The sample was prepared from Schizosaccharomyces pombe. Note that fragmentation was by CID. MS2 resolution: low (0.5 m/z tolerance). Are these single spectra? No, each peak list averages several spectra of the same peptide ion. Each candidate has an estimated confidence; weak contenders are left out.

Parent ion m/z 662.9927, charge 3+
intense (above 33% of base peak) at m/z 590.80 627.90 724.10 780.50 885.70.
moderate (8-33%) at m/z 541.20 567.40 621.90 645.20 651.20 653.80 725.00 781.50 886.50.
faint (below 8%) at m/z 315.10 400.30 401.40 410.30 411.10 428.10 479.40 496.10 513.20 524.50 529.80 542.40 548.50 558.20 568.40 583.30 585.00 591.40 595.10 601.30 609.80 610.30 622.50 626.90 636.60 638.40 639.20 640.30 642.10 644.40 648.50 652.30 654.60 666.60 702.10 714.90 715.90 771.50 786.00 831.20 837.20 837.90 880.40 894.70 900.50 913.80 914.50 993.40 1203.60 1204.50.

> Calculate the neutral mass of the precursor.
1985.956 Da. Working: subtract the proton mass 1.00728 from the m/z, then multiply by 3.

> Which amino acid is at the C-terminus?
Arginine, i.e. R.

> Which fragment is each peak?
{"y(5)": 567.40, "y(8) +PHV": 900.50, "y(9)²⁺ +G": 479.40, "y(13)²⁺": 724.10, "y(14)²⁺ +I": 780.50, "y(15)²⁺ +L": 837.20, "y(16)²⁺ +P": 885.70, "y(16)³⁺": 590.80, "b(3) +C(cam)GP": 315.10, "b(5) +LI": 541.20, "y(6)-H2O": 648.50, "b(4)-H2O": 410.30, "b(6)-H2O": 638.40, "y(5) 13C": 568.40}

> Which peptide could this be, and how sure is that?
C(cam)GPLIDLC(cam)TGPHVPHTGR - high, 99%

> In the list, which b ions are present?
b3 and b5.

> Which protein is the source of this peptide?
Threonine--tRNA ligase, cytoplasmic (ths1, P87144), residues 222 to 239.